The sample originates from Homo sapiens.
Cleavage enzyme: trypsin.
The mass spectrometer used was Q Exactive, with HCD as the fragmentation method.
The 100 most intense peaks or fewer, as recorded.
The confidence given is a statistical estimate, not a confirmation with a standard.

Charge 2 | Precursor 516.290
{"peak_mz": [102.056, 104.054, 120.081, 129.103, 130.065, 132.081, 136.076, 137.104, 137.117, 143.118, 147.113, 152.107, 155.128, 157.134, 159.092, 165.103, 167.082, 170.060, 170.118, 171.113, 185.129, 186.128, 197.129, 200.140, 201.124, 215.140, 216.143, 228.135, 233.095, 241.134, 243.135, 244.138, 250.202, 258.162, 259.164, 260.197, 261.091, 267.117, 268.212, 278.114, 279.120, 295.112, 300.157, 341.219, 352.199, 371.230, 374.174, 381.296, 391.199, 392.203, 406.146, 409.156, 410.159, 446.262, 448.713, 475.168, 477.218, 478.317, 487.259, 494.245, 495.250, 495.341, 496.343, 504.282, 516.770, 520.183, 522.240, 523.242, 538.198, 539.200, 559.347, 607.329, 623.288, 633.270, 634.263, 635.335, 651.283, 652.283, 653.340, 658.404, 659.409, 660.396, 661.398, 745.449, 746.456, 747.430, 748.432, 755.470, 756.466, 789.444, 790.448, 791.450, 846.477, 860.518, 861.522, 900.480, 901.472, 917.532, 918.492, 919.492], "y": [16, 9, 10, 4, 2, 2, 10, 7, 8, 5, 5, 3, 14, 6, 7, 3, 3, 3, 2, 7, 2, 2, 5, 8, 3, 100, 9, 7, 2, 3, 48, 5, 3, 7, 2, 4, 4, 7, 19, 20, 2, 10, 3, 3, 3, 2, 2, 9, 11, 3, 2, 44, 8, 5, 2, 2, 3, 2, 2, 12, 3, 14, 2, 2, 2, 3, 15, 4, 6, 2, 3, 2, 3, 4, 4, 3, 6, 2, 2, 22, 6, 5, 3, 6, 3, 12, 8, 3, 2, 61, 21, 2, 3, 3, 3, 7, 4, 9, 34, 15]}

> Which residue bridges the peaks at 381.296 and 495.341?
A residue mass of 114.043, that of asparagine (N), matches the observed gap of 114.045.

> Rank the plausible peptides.
LEMYNILK(+8.01) (confidence 99%)

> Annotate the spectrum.
215.140 a2; 789.444 y6; 243.135 b2; 409.156 internal MYN; 918.492 y7; 658.404 y5; 790.448 y6 M+1; 278.114 internal YN; 268.212 y2; 102.056 immonium E; 919.492 y7 M+1; 522.240 internal MYNI; 155.128 y1; 495.341 y4; 391.199 internal YNI; 295.112 internal MY; 136.076 immonium Y; 216.143 a2 M+1; 104.054 immonium M; 381.296 y3; 137.117 y1-H2O; 410.159 internal MYN M+1; 200.140 internal NI-CO; 900.480 y7-H2O; 267.117 internal MY-CO; 228.135 internal NI; 538.198 internal EMYN; 659.409 y5 M+1; 651.283 b5; 244.138 b2 M+1; 523.242 internal MYNI M+1; 634.263 b5-NH3; 261.091 internal EM; 633.270 b5-H2O; 341.219 internal NIL; 250.202 y2-H2O; 623.288 a5; 392.203 internal YNI M+1; 279.120 internal YN M+1; 233.095 internal EM-CO; 504.282 internal YNIL; 652.283 b5 M+1; 478.317 y4-NH3; 496.343 y4 M+1; 374.174 b3; 539.200 internal EMYN M+1; 791.450 y6 M+2

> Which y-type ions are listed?
y1, y2, y3, y4, y5, y6 and y7.